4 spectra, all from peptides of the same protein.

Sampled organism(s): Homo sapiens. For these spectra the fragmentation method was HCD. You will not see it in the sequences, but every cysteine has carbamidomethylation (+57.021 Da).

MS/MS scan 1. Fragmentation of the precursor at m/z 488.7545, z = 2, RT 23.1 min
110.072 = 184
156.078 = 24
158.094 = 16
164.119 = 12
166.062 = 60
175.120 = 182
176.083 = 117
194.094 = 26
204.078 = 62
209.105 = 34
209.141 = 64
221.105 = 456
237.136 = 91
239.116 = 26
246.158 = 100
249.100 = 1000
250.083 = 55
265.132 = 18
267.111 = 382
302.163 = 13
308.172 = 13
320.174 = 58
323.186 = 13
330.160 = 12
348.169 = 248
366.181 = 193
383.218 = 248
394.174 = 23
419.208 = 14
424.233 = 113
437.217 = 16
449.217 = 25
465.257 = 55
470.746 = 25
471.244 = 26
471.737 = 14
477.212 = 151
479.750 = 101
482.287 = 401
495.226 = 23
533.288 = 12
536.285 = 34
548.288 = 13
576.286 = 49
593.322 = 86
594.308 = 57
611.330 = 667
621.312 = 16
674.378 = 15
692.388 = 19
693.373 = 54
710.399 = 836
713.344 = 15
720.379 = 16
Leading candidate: EHVEVHAR
Match confidence: 0.99
Other candidates: none found
Identified fragments:
110.072 = 184 = imm(H)
156.078 = 24 = ?
158.094 = 16 = y1-NH3
164.119 = 12 = ?
166.062 = 60 = ?
175.120 = 182 = y1
176.083 = 117 = ?
194.094 = 26 = ?
204.078 = 62 = ?
209.105 = 34 = internal-HA
209.141 = 64 = internal-HV-CO
221.105 = 456 = ?
237.136 = 91 = internal-HV
239.116 = 26 = a2
246.158 = 100 = y2
249.100 = 1000 = b2-H2O
250.083 = 55 = ?
265.132 = 18 = ?
267.111 = 382 = b2
302.163 = 13 = ?
308.172 = 13 = internal-VHA
320.174 = 58 = ?
323.186 = 13 = ?
330.160 = 12 = ?
348.169 = 248 = b3-H2O
366.181 = 193 = b3
383.218 = 248 = y3
394.174 = 23 = ?
419.208 = 14 = ?
424.233 = 113 = y7^2
437.217 = 16 = internal-EVHA
449.217 = 25 = ?
465.257 = 55 = y4-NH3
470.746 = 25 = ?
471.244 = 26 = ?
471.737 = 14 = ?
477.212 = 151 = b4-H2O
479.750 = 101 = prec-H2O^2
482.287 = 401 = y4
495.226 = 23 = b4
533.288 = 12 = ?
536.285 = 34 = ?
548.288 = 13 = ?
576.286 = 49 = b5-H2O
593.322 = 86 = y5-H2O
594.308 = 57 = y5-NH3
611.330 = 667 = y5
621.312 = 16 = ?
674.378 = 15 = ?
692.388 = 19 = y6-H2O
693.373 = 54 = y6-NH3
710.399 = 836 = y6
713.344 = 15 = b6-H2O
720.379 = 16 = ?

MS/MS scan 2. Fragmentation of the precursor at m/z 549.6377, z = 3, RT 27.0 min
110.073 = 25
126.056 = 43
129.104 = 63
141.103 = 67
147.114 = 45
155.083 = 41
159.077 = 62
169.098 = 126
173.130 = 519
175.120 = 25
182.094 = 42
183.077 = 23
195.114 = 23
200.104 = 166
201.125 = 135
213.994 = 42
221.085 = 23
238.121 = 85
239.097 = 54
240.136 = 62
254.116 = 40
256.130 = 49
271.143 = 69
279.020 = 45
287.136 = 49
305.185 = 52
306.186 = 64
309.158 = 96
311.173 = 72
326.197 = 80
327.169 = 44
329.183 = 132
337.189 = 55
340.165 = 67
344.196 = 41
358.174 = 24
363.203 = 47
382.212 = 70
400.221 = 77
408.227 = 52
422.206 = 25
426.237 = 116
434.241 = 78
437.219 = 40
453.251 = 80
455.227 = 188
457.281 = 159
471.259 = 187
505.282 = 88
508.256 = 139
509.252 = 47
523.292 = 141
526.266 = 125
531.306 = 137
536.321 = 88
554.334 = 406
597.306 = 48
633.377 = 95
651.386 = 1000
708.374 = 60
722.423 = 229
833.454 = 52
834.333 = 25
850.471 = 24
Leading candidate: SIQAAPASAQAPPPAAAK
Match confidence: 0.99
Other candidates: none found
Identified fragments:
110.073 = 25 = ?
126.056 = 43 = ?
129.104 = 63 = y1-H2O
141.103 = 67 = internal-AP-CO
147.114 = 45 = y1
155.083 = 41 = ?
159.077 = 62 = internal-AS
169.098 = 126 = internal-AP
173.130 = 519 = a2
175.120 = 25 = ?
182.094 = 42 = ?
183.077 = 23 = ?
195.114 = 23 = internal-PP
200.104 = 166 = internal-QA
201.125 = 135 = b2
213.994 = 42 = ?
221.085 = 23 = ?
238.121 = 85 = internal-PAS-H2O
239.097 = 54 = ?
240.136 = 62 = internal-AAP
254.116 = 40 = ?
256.130 = 49 = internal-PAS
271.143 = 69 = internal-QAA
279.020 = 45 = ?
287.136 = 49 = internal-SAQ
305.185 = 52 = ?
306.186 = 64 = ?
309.158 = 96 = ?
311.173 = 72 = b3-H2O
326.197 = 80 = y7^2
327.169 = 44 = internal-APAS
329.183 = 132 = b3
337.189 = 55 = internal-PPAA
340.165 = 67 = ?
344.196 = 41 = ?
358.174 = 24 = internal-ASAQ
363.203 = 47 = internal-APPP
382.212 = 70 = b4-H2O
400.221 = 77 = b4
408.227 = 52 = internal-PPAAA
422.206 = 25 = ?
426.237 = 116 = ?
434.241 = 78 = internal-PPPAA
437.219 = 40 = ?
453.251 = 80 = b5-H2O
455.227 = 188 = internal-PASAQ
457.281 = 159 = y5
471.259 = 187 = b5
505.282 = 88 = internal-PPPAAA
508.256 = 139 = ?
509.252 = 47 = ?
523.292 = 141 = ?
526.266 = 125 = internal-PASAQA
531.306 = 137 = ?
536.321 = 88 = ?
554.334 = 406 = y6
597.306 = 48 = ?
633.377 = 95 = ?
651.386 = 1000 = y7
708.374 = 60 = b8-H2O
722.423 = 229 = y8
833.454 = 52 = y9-NH3
834.333 = 25 = ?
850.471 = 24 = ?

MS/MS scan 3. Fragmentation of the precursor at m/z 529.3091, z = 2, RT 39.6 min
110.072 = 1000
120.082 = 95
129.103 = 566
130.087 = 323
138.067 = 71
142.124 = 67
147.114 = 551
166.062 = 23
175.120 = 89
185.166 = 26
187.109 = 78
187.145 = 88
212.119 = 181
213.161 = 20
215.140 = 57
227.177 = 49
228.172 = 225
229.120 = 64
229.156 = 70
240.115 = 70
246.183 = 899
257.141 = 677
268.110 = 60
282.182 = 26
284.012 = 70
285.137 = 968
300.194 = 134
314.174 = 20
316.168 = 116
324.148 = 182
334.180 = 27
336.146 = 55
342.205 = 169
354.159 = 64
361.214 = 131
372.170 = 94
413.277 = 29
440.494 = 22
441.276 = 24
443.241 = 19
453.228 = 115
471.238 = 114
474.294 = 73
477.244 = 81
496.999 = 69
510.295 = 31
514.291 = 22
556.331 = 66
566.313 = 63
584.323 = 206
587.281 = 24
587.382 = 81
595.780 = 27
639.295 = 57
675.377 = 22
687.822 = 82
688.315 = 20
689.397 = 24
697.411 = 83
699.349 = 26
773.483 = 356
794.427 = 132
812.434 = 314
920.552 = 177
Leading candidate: HFSVLLDVK
Match confidence: 0.99
Other candidates: none found
Identified fragments:
110.072 = 1000 = imm(H)
120.082 = 95 = imm(F)
129.103 = 566 = y1-H2O
130.087 = 323 = y1-NH3
138.067 = 71 = ?
142.124 = 67 = ?
147.114 = 551 = y1
166.062 = 23 = ?
175.120 = 89 = ?
185.166 = 26 = internal-VL-CO
187.109 = 78 = internal-SV
187.145 = 88 = ?
212.119 = 181 = ?
213.161 = 20 = internal-VL
215.140 = 57 = ?
227.177 = 49 = internal-LL
228.172 = 225 = y2-H2O
229.120 = 64 = internal-LD
229.156 = 70 = y2-NH3
240.115 = 70 = ?
246.183 = 899 = y2
257.141 = 677 = a2
268.110 = 60 = ?
282.182 = 26 = internal-SVL-H2O
284.012 = 70 = ?
285.137 = 968 = b2
300.194 = 134 = internal-SVL
314.174 = 20 = ?
316.168 = 116 = internal-FSV-H2O
324.148 = 182 = ?
334.180 = 27 = internal-FSV
336.146 = 55 = ?
342.205 = 169 = internal-LLD
354.159 = 64 = b3-H2O
361.214 = 131 = y3
372.170 = 94 = b3
413.277 = 29 = internal-SVLL
440.494 = 22 = ?
441.276 = 24 = internal-VLLD
443.241 = 19 = a4
453.228 = 115 = b4-H2O
471.238 = 114 = b4
474.294 = 73 = y4
477.244 = 81 = ?
496.999 = 69 = ?
510.295 = 31 = ?
514.291 = 22 = ?
556.331 = 66 = a5
566.313 = 63 = b5-H2O
584.323 = 206 = b5
587.281 = 24 = ?
587.382 = 81 = y5
595.780 = 27 = ?
639.295 = 57 = ?
675.377 = 22 = ?
687.822 = 82 = ?
688.315 = 20 = ?
689.397 = 24 = ?
697.411 = 83 = b6
699.349 = 26 = ?
773.483 = 356 = y7
794.427 = 132 = b7-H2O
812.434 = 314 = b7
920.552 = 177 = y8

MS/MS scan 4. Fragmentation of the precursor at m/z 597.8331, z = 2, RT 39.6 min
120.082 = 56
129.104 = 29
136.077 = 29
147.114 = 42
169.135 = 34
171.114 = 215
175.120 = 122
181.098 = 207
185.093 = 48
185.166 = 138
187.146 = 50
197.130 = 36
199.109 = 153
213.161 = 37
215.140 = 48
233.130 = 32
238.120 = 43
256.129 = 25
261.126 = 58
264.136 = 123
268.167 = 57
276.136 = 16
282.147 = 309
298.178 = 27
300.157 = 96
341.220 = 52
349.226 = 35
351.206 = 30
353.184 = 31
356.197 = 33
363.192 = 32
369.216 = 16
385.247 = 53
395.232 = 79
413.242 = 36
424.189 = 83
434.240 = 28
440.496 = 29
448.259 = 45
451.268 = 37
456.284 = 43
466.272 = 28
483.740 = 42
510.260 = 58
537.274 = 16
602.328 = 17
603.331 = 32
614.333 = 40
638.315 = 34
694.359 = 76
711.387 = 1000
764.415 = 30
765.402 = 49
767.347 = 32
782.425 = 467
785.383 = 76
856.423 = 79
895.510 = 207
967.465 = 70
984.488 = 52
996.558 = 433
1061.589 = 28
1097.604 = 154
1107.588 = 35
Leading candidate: PTTLAPYYLR
Match confidence: 0.99
Other candidates: none found
Identified fragments:
120.082 = 56 = ?
129.104 = 29 = ?
136.077 = 29 = imm(Y)
147.114 = 42 = ?
169.135 = 34 = ?
171.114 = 215 = a2
175.120 = 122 = y1
181.098 = 207 = b2-H2O
185.093 = 48 = ?
185.166 = 138 = ?
187.146 = 50 = internal-TL-CO
197.130 = 36 = internal-TL-H2O
199.109 = 153 = b2
213.161 = 37 = ?
215.140 = 48 = internal-TL
233.130 = 32 = internal-PY-CO
238.120 = 43 = ?
256.129 = 25 = ?
261.126 = 58 = internal-PY
264.136 = 123 = ?
268.167 = 57 = ?
276.136 = 16 = ?
282.147 = 309 = b3-H2O
298.178 = 27 = ?
300.157 = 96 = b3
341.220 = 52 = ?
349.226 = 35 = ?
351.206 = 30 = ?
353.184 = 31 = ?
356.197 = 33 = y5^2
363.192 = 32 = ?
369.216 = 16 = ?
385.247 = 53 = a4
395.232 = 79 = b4-H2O
413.242 = 36 = b4
424.189 = 83 = internal-PYY
434.240 = 28 = y3-NH3
440.496 = 29 = ?
448.259 = 45 = y7^2
451.268 = 37 = y3
456.284 = 43 = ?
466.272 = 28 = b5-H2O
483.740 = 42 = ?
510.260 = 58 = ?
537.274 = 16 = internal-PYYL
602.328 = 17 = ?
603.331 = 32 = ?
614.333 = 40 = y4
638.315 = 34 = ?
694.359 = 76 = y5-NH3
711.387 = 1000 = y5
764.415 = 30 = ?
765.402 = 49 = y6-NH3
767.347 = 32 = ?
782.425 = 467 = y6
785.383 = 76 = ?
856.423 = 79 = ?
895.510 = 207 = y7
967.465 = 70 = ?
984.488 = 52 = ?
996.558 = 433 = y8
1061.589 = 28 = ?
1097.604 = 154 = y9
1107.588 = 35 = ?

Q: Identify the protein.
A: Heat shock protein beta-6 (HSPB6, O14558).

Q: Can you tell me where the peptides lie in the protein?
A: PTTLAPYYLR (47-56), HFSVLLDVK (73-81), EHVEVHAR (95-102), SIQAAPASAQAPPPAAAK (143-160).

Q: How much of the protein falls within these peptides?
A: The peptides cover 45 of the 160 residues, i.e. 28%.